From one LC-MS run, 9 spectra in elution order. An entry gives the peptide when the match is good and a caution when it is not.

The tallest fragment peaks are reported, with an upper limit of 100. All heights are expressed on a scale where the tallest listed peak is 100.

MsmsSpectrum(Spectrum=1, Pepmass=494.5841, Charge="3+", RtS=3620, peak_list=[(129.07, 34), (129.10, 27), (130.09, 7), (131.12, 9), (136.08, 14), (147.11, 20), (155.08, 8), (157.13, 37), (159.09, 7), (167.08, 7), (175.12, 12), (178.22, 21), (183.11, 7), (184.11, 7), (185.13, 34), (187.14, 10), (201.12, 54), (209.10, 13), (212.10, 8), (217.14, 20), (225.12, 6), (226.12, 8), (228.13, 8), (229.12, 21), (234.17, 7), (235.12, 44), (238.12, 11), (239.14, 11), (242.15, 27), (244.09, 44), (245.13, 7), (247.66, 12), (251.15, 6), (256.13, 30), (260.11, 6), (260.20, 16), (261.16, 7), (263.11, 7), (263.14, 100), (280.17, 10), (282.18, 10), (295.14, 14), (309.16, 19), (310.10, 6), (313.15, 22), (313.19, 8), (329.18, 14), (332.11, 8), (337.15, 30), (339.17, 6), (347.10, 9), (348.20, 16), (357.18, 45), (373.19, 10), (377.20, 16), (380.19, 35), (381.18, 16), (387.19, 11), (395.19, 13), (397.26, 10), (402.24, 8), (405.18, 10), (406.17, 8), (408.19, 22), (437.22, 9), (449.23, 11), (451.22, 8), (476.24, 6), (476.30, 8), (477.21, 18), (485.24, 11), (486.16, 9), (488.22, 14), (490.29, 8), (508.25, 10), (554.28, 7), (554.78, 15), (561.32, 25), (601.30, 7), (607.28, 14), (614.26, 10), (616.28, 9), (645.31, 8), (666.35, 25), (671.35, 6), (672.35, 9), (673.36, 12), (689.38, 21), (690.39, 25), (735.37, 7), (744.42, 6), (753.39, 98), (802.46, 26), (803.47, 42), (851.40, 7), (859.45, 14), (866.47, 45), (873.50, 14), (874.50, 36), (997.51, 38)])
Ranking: {"GADLQMLSGDPHLK": "very high"}
Calculated monoisotopic mass: 1480.7344 Da | Mass error: -2.7 ppm | Matched intensity: 31% | Cleavages seen: 11 of 13 | Observed mass: 1480.730 Da
Annotation: 129.07 -> b2, 129.10 -> y1-H2O, 130.09 -> y1-NH3, 147.11 -> y1, 244.09 -> b3, 247.66 -> y4 2+, 260.20 -> y2, 329.18 -> a4, 339.17 -> b4-H2O, 348.20 -> int(PHL), 357.18 -> b4, 373.19 -> int(LQM), 377.20 -> y7 2+, 397.26 -> y3, 485.24 -> b5, 488.22 -> int(DLQM), 554.28 -> y10-H2O 2+, 554.78 -> y10-NH3 2+, 616.28 -> b6, 666.35 -> y6, 735.37 -> y7-H2O, 753.39 -> y7, 866.47 -> y8, 997.51 -> y9

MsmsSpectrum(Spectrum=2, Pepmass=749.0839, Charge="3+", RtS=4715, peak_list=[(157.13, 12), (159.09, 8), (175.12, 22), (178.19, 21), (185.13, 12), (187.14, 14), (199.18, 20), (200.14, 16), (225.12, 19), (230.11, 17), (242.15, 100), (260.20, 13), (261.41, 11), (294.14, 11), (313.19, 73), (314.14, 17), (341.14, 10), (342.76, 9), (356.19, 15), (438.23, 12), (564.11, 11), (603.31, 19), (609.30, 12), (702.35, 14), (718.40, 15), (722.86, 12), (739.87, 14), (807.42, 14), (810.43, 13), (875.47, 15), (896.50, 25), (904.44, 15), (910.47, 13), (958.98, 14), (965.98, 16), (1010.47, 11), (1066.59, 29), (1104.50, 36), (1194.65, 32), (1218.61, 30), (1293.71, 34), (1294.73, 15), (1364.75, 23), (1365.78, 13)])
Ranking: {"LQAIAAQNAAVQAVNAHSNILK": "high"}
Calculated monoisotopic mass: 2244.2339 Da | Mass error: -1.8 ppm | Matched intensity: 52% | Cleavages seen: 11 of 21 | Observed mass: 2244.230 Da
Annotation: 157.13 -> int(AI-CO), 185.13 -> int(AI), 187.14 -> y3 2+, 225.12 -> b2-NH3, 242.15 -> b2, 260.20 -> y2, 313.19 -> b3, 314.14 -> int(AQN), 356.19 -> int(NAAV), 718.40 -> y14 2+, 810.43 -> b8, 896.50 -> y8, 910.47 -> y18 2+, 1066.59 -> y10, 1194.65 -> y11, 1293.71 -> y12, 1364.75 -> y13

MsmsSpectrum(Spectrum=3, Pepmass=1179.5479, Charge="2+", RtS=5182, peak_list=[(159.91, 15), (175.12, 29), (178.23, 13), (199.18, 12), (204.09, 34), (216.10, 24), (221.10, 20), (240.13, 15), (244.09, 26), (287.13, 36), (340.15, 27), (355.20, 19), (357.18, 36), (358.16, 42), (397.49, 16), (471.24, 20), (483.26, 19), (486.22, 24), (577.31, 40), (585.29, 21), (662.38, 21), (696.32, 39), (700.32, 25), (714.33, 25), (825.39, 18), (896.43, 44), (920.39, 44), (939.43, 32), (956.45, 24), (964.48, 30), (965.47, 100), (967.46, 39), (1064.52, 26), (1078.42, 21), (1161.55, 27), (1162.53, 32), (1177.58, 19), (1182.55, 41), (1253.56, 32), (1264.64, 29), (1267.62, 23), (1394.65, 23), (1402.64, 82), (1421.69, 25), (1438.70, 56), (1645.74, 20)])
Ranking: {"EVELNELEPEKQPMNAASGAAM": "high"}
Calculated monoisotopic mass: 2357.0879 Da | Mass error: -2.8 ppm | Matched intensity: 49% | Cleavages seen: 8 of 21 | Observed mass: 2357.081 Da
Annotation: 216.10 -> int(ASG), 221.10 -> y2, 287.13 -> int(AASG), 340.15 -> b3-H2O, 355.20 -> int(PEK), 357.18 -> int(ELN), 358.16 -> b3, 471.24 -> b4, 483.26 -> int(PEKQ), 486.22 -> int(ELNE), 585.29 -> b5, 696.32 -> b6-H2O, 714.33 -> b6, 825.39 -> b14-NH3 2+, 920.39 -> y10, 939.43 -> b8-NH3, 956.45 -> b8, 1182.55 -> b10, 1402.64 -> y14, 1421.69 -> b12-NH3, 1438.70 -> b12

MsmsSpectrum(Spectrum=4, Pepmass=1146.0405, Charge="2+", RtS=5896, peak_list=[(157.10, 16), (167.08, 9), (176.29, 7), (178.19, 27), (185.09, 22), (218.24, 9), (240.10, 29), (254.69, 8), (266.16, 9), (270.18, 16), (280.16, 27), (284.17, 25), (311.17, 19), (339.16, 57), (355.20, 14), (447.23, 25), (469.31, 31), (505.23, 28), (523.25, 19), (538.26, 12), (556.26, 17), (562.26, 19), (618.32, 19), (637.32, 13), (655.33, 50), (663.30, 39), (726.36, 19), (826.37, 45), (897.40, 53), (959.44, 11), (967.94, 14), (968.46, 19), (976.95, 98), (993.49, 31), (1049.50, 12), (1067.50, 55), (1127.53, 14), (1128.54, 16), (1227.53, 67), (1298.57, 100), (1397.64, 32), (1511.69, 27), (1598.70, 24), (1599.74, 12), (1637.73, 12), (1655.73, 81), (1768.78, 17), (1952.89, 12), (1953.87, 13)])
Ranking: {"(pyro)-EQVPSLGSNVAC(cam)GLAYTDYHK": "moderate"}
Observed mass: 2290.066 Da
Annotation: 157.10 -> int(PS-CO), 167.08 -> int(PS-H2O), 185.09 -> int(PS), 240.10 -> b2, 266.16 -> y2-H2O, 284.17 -> y2, 311.17 -> a3, 339.16 -> b3, 447.23 -> y3, 505.23 -> b5-H2O, 523.25 -> b5, 556.26 -> int(PSLGSN), 562.26 -> y4, 618.32 -> b6-H2O, 663.30 -> y5, 826.37 -> y6, 897.40 -> y7, 967.94 -> y18-H2O 2+, 976.95 -> y18 2+, 993.49 -> b10, 1049.50 -> y9-H2O, 1067.50 -> y9, 1227.53 -> y10, 1298.57 -> y11, 1397.64 -> y12, 1511.69 -> y13, 1598.70 -> y14, 1637.73 -> y15-H2O, 1655.73 -> y15, 1952.89 -> y18

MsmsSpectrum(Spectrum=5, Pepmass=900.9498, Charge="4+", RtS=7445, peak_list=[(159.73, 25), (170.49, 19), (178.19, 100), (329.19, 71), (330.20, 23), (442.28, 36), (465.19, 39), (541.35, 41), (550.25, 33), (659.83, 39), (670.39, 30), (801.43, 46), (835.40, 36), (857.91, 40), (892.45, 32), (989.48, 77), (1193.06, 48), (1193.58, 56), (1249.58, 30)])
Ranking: {"GAHHFPPSQPYVVVSNHQSSLDLLGMMEVLPGR via the M+1 peak": "high"}
Calculated monoisotopic mass: 3598.7813 Da | Matched intensity: 51% | Cleavages seen: 9 of 32 | Observed mass: 3599.770 Da (M+1 peak)
Annotation: 329.19 -> y3, 442.28 -> y4, 541.35 -> y5, 550.25 -> b5, 659.83 -> b12 2+, 670.39 -> y6, 801.43 -> y7, 989.48 -> y9, 1193.06 -> b22 2+

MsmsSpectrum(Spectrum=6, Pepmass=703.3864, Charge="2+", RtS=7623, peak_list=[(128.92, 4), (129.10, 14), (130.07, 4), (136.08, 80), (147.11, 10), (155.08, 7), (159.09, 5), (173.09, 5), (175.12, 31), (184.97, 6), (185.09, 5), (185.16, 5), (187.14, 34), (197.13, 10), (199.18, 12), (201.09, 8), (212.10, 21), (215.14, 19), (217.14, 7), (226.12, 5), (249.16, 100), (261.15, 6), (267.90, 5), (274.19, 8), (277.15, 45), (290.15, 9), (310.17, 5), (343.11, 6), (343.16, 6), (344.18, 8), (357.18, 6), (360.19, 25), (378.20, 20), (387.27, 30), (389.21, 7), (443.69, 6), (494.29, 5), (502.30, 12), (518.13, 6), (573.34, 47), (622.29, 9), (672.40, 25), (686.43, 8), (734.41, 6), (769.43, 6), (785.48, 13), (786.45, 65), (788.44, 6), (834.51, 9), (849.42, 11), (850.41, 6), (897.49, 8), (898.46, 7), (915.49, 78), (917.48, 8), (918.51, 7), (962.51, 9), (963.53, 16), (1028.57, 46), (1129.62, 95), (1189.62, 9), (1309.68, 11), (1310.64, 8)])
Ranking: {"YLTLENVADLVR": "very high"}
Calculated monoisotopic mass: 1404.7613 Da | Mass error: -2.2 ppm | Matched intensity: 72% | Cleavages seen: 10 of 11 | Observed mass: 1404.758 Da
Annotation: 136.08 -> immonium Y, 175.12 -> y1, 187.14 -> int(LT-CO), 197.13 -> int(LT-H2O), 215.14 -> int(LT), 249.16 -> a2, 274.19 -> y2, 277.15 -> b2, 343.16 -> int(ENV), 344.18 -> int(TLE), 357.18 -> int(LEN), 360.19 -> b3-H2O, 378.20 -> b3, 387.27 -> y3, 502.30 -> y4, 573.34 -> y5, 672.40 -> y6, 769.43 -> y7-NH3, 786.45 -> y7, 898.46 -> y8-NH3, 915.49 -> y8, 1028.57 -> y9, 1129.62 -> y10

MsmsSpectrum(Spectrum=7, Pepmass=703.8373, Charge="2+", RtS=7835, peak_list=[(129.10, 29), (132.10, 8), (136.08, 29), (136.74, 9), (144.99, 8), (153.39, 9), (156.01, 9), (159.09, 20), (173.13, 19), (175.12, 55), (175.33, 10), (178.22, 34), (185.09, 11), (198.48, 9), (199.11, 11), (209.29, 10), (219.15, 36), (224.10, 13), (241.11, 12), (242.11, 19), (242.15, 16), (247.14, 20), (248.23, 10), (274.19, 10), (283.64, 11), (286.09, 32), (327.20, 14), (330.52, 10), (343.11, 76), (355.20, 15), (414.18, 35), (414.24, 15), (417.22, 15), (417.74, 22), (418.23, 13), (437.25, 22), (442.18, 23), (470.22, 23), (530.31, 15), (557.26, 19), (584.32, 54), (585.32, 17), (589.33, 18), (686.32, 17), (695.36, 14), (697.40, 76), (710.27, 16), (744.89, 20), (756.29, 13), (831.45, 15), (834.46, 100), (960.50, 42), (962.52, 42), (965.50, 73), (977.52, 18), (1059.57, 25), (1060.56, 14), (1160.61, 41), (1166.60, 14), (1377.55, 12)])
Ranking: {"C(pyrocam)AAGVMHLFYVR": "moderate"}
Observed mass: 1405.660 Da
Annotation: 136.08 -> immonium Y, 175.12 -> y1, 274.19 -> y2, 286.09 -> b3, 343.11 -> b4, 414.18 -> a5, 417.74 -> y6 2+, 437.25 -> y3, 442.18 -> b5, 584.32 -> y4, 697.40 -> y5, 710.27 -> b7, 834.46 -> y6, 965.50 -> y7

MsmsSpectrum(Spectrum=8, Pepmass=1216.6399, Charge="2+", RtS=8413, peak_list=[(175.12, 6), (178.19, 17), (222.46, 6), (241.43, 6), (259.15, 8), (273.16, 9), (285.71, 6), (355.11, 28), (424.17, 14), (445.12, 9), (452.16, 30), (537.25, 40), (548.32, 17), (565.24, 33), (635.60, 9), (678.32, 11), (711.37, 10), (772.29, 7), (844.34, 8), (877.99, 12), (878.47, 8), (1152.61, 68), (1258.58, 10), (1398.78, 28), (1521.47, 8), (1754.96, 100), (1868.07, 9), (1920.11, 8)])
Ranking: {"C(pyrocam)GPGPLLPTSAPVLLQHYPLYR": "very low"}
Observed mass: 2431.265 Da
Annotation: 175.12 -> y1, 355.11 -> b4, 424.17 -> a5, 452.16 -> b5, 537.25 -> a6, 548.32 -> y4, 565.24 -> b6, 678.32 -> b7, 711.37 -> y5, 877.99 -> y15 2+, 1398.78 -> y11, 1754.96 -> y15, 1868.07 -> y16

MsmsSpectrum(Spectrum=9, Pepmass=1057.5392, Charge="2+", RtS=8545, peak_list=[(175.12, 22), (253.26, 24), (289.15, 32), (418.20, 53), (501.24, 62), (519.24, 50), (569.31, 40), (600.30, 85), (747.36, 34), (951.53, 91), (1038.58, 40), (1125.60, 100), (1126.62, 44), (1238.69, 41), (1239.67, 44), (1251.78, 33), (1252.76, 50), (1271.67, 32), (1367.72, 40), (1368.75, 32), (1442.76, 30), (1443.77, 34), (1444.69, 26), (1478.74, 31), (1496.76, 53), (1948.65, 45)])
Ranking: {"(fo)-LFETVEELSSPLTAHVTGR": "high"}
Calculated monoisotopic mass: 2113.0691 Da | Mass error: -2.5 ppm | Matched intensity: 66% | Cleavages seen: 11 of 18 | Observed mass: 2113.064 Da
Annotation: 175.12 -> y1, 289.15 -> b2, 418.20 -> b3, 501.24 -> b4-H2O, 519.24 -> b4, 569.31 -> y5, 600.30 -> b5-H2O, 747.36 -> b6, 951.53 -> y9, 1038.58 -> y10, 1125.60 -> y11, 1238.69 -> y12, 1367.72 -> y13, 1478.74 -> y14-H2O, 1496.76 -> y14

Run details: The sample material stems from Homo sapiens. Experimental condition: material: retinal pigment epithelium, organelle-enriched fraction; clinical group: early AMD (Minnesota Grading System stage 2). The enzyme used for digestion was trypsin. Spectra were acquired on Orbitrap Fusion Lumos.